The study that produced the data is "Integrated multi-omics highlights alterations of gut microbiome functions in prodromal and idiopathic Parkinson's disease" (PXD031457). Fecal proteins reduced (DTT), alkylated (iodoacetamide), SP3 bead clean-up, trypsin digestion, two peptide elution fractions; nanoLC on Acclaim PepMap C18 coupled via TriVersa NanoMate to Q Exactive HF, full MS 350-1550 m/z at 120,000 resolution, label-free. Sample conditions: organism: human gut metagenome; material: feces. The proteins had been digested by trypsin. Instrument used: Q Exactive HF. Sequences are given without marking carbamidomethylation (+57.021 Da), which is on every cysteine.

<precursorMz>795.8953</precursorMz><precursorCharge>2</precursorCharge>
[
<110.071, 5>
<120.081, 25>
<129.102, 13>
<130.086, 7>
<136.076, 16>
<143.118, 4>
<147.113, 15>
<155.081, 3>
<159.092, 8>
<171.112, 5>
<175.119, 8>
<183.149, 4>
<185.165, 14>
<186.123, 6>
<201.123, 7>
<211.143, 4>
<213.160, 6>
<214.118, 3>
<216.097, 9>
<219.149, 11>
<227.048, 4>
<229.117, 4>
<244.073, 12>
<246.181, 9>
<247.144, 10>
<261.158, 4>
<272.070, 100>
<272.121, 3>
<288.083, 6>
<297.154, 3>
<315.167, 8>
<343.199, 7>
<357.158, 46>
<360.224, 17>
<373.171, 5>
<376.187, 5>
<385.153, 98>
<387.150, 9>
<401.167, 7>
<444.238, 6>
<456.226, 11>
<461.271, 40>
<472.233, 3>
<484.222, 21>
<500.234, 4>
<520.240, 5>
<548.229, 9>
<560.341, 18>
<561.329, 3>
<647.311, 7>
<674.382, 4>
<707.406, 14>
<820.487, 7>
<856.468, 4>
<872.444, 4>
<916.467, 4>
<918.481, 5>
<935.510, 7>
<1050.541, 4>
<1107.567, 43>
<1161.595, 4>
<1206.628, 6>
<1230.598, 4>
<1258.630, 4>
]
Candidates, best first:
#1 CQ(-17.03)LVGDDLFVTNVK - likely, 75%
Measured neutral mass: 1589.776 Da
Peak labels: 120.081 [imm. F], 129.102 [y1-H2O], 130.086 [y1-NH3], 147.113 [y1], 185.165 [int(LV-CO)], 186.123 [int(NV-CO)], 201.123 [int(VT)], 213.160 [int(LV)], 214.118 [int(NV)], 216.097 [int(TN)], 219.149 [int(FV-CO)], 229.117 [int(DL)], 244.073 [a2], 246.181 [y2], 247.144 [int(FV)], 261.158 [int(LF)], 272.070 [b2], 272.121 [int(VGD)], 288.083 [int(GDD)], 297.154 [int(VTN-H2O)], 315.167 [int(VTN)], 343.199 [y3-NH3], 357.158 [a3], 360.224 [y3], 376.187 [int(DLF)], 385.153 [b3], 387.150 [int(VGDD)], 401.167 [int(GDDL)], 444.238 [y4-NH3], 456.226 [a4], 461.271 [y4], 484.222 [b4], 560.341 [y5], 707.406 [y6], 820.487 [y7], 918.481 [y8-NH3], 935.510 [y8], 1050.541 [y9], 1107.567 [y10], 1206.628 [y11]